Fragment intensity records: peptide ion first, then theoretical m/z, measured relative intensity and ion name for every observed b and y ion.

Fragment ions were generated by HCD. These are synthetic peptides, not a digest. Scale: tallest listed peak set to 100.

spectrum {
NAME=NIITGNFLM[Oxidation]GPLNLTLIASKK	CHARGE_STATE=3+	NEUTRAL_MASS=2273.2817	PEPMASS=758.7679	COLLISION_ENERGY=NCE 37
# Mass	abundance [%]	ion
147.113	29	y1
228.134	100	b2
275.208	9	y2
341.218	27	b3
362.240	21	y3
433.277	39	y4
442.266	7	b4
546.361	16	y5
659.445	16	y6
701.410	10	y13²⁺
760.493	20	y7
987.620	17	y9
1197.757	17	y11
1254.778	47	y12
1401.813	16	y13
}

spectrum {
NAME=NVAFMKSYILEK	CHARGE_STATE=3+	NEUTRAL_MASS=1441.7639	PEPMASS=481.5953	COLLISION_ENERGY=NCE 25
# Mass	abundance [%]	ion
147.113	5	y1
214.119	13	b2
276.155	3	y2
285.156	3	b3
389.239	8	y3
440.761	3	y7²⁺
502.324	5	y4
506.281	9	y8²⁺
579.815	21	y9²⁺
615.334	100	y10²⁺
664.868	13	y11²⁺
665.387	9	y5
752.419	11	y6
778.392	1	b7
880.514	7	y7
1011.554	5	y8
}

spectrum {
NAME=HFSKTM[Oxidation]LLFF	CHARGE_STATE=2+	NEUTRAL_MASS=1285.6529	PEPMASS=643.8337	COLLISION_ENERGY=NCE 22
# Mass	abundance [%]	ion
166.086	20	y1
285.135	25	b2
313.155	30	y2
431.218	6	b7²⁺
487.760	55	b8²⁺
501.770	2	y8²⁺
561.294	100	b9²⁺
748.345	3	b6
787.406	2	y6
861.429	6	b7
974.513	24	b8
1002.533	22	y8
1149.601	11	y9
}

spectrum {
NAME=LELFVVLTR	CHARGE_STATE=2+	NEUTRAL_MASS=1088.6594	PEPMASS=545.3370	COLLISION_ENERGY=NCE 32
# Mass	abundance [%]	ion
175.119	6	y1
243.134	100	b2
276.167	6	y2
294.197	1	y5²⁺
356.218	20	b3
367.732	1	y6²⁺
389.251	16	y3
424.274	1	y7²⁺
488.319	43	y4
503.286	3	b4
587.388	67	y5
602.355	1	b5
701.423	1	b6
734.456	75	y6
847.540	88	y7
976.583	15	y8
}

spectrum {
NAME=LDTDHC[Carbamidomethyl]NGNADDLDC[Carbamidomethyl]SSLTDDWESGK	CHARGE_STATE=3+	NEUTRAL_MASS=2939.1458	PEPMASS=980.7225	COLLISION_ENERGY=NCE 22
# Mass	abundance [%]	ion
291.166	28	y3
420.209	15	y4
664.744	34	b12²⁺
692.788	30	y12²⁺
721.315	15	y6
778.800	57	b14²⁺
806.843	8	y14²⁺
836.342	40	y7
858.815	31	b15²⁺
902.331	15	b16²⁺
937.390	100	y8
945.847	11	b17²⁺
1002.389	14	b18²⁺
1050.474	37	y9
1137.506	60	y10
1167.940	10	b21²⁺
1224.538	39	y11
1328.481	10	b12
1384.568	12	y12
1499.595	28	y13
}

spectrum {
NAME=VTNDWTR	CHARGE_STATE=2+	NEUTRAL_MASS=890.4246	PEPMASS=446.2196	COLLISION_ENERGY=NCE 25
# Mass	abundance [%]	ion
175.119	3	y1
201.123	26	b2
276.167	6	y2
315.166	1	b3
346.162	2	y5²⁺
396.685	8	y6²⁺
430.193	2	b4
462.246	14	y3
577.273	18	y4
616.273	1	b5
691.316	100	y5
792.363	62	y6
}

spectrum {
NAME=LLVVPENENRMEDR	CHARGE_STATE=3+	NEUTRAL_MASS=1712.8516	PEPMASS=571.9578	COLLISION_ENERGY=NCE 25
# Mass	abundance [%]	ion
175.119	3	y1
227.175	29	b2
290.146	3	y2
326.244	16	b3
410.690	1	y6²⁺
425.312	3	b4
475.211	1	y7²⁺
532.233	2	y8²⁺
596.754	1	y9²⁺
645.281	77	y10²⁺
694.815	37	y11²⁺
744.349	100	y12²⁺
800.891	9	y13²⁺
820.373	1	y6
}

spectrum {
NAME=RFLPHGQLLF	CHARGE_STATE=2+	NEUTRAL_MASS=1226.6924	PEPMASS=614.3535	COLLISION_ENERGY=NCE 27
# Mass	abundance [%]	ion
166.086	4	y1
279.170	4	y2
304.177	1	b2
326.190	2	b5²⁺
354.701	3	b6²⁺
392.254	1	y3
417.261	14	b3
418.730	66	b7²⁺
475.272	100	b8²⁺
514.314	2	b4
520.313	1	y4
531.814	35	b9²⁺
577.334	1	y5
651.373	12	b5
708.394	4	b6
714.393	2	y6
811.446	7	y7
836.453	6	b7
924.530	1	y8
949.537	6	b8
1062.621	1	b9
}

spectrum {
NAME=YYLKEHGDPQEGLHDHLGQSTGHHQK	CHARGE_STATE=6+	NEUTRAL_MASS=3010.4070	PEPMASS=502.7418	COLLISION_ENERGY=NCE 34
# Mass	abundance [%]	ion
138.082	3	y3³⁺
147.113	34	y1
206.619	23	y3²⁺
275.148	7	y4²⁺
275.171	27	y2
303.659	14	y5²⁺
327.134	65	b2
354.183	14	y6²⁺
364.856	3	y10³⁺
397.699	38	y7²⁺
410.543	5	y11³⁺
411.196	6	b10³⁺
412.230	72	y3
417.711	3	b6²⁺
440.218	6	b3
446.222	5	b7²⁺
448.885	10	y12³⁺
454.210	6	b11³⁺
461.728	9	y8²⁺
473.218	8	b12³⁺
490.239	57	y9²⁺
494.571	44	y13³⁺
503.735	100	b8²⁺
532.266	21	y14³⁺
546.781	20	y10²⁺
549.289	14	y4
551.273	39	y15³⁺
552.261	21	b9²⁺
594.287	20	y16³⁺
594.941	9	b15³⁺
606.311	38	y5
615.310	25	y11²⁺
616.291	20	b10²⁺
636.974	4	y17³⁺
669.324	21	y18³⁺
672.824	18	y12²⁺
678.322	4	b17³⁺
697.356	6	b5
707.358	22	y6
709.323	8	b12²⁺
741.353	21	y13²⁺
772.360	6	y21³⁺
794.390	40	y7
826.406	11	y15²⁺
834.394	6	b14²⁺
890.927	5	y16²⁺
891.436	8	b7
891.908	9	b15²⁺
922.449	4	y8
979.470	20	y9
1006.463	25	b8
1092.554	6	y10
}